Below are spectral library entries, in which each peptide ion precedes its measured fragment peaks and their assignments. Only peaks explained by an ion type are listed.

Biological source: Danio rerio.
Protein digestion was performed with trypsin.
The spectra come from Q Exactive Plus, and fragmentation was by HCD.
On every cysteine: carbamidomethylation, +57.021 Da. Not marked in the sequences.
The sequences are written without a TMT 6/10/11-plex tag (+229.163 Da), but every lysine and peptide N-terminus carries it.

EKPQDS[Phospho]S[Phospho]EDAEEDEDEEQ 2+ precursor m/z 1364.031
(147.076, 16)(y1) (230.169, 37)(tag ion) (258.107, 11)(y2-H2O) (259.091, 6)(y2-NH3) (276.117, 5)(y2)
(331.217, 5)(a1) (356.107, 8)(internal-EED-H2O) (359.211, 22)(b1) (374.119, 7)(internal-EED) (489.145, 5)(internal-EDED)
(688.473, 20)(a2) (716.468, 100)(b2) (768.848, 10)(b9-H3PO4 2+) (804.367, 5)(b10-H3PO4 2+) (817.834, 6)(b9 2+)
(868.887, 6)(b11-H3PO4 2+) (933.411, 9)(b12-H3PO4 2+) (941.579, 12)(b4) (990.924, 12)(b13-H3PO4 2+) (1055.452, 13)(b14-H3PO4 2+)
(1056.605, 40)(b5) (1112.957, 12)(b15-H3PO4 2+) (1125.626, 9)(b6-H3PO4) (1241.998, 7)(b17-H3PO4 2+) (1315.035, 22)(precursor-H3PO4 2+)
(1536.682, 5)(b9-H3PO4)
Estimated confidence: confident

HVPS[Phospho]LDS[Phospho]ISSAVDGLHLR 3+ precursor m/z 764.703
(110.071, 13)(imm. H) (169.133, 13)(internal-VP-CO) (175.118, 21)(y1) (197.127, 9)(internal-VP) (230.169, 39)(tag ion)
(288.201, 9)(y2) (316.688, 11)(b4-H3PO4 2+) (367.227, 35)(b1) (373.228, 10)(b5-H3PO4 2+) (425.259, 15)(y3)
(430.743, 19)(b6-H3PO4 2+) (438.300, 9)(a2) (466.294, 100)(b2) (479.731, 16)(b6 2+) (514.241, 41)(b7-H3PO4 2+)
(570.781, 10)(b8-H3PO4 2+) (595.364, 56)(y5) (632.367, 9)(b4-H3PO4) (710.390, 50)(y6) (725.339, 13)(y13 2+)
(745.449, 12)(b5-H3PO4) (781.881, 15)(y14 2+) (809.458, 43)(y7) (880.496, 23)(y8) (967.527, 41)(y9)
(1054.557, 73)(y10)
Estimated confidence: confident

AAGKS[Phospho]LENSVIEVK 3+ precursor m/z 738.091
(102.055, 3)(imm. E) (230.170, 21)(tag ion) (273.211, 2)(a1) (301.206, 4)(b1) (372.244, 2)(b2)
(376.274, 16)(y1) (393.765, 2)(b4 2+) (428.275, 7)(b5-H3PO4 2+) (475.342, 7)(y2) (484.816, 3)(b6-H3PO4 2+)
(549.338, 5)(b7-H3PO4 2+) (604.385, 8)(y3) (606.356, 3)(b8-H3PO4 2+) (649.875, 6)(b9-H3PO4 2+) (705.429, 100)(precursor-H3PO4 3+)
(717.468, 10)(y4) (732.084, 4)(precursor-H2O 3+) (755.949, 3)(b11-H3PO4 2+) (816.535, 3)(y5) (820.471, 6)(b12-H3PO4 2+)
(870.008, 2)(b13-H3PO4 2+) (903.574, 2)(y6) (907.539, 3)(y13-H3PO4 2+) (1017.611, 3)(y7)
Estimated confidence: confident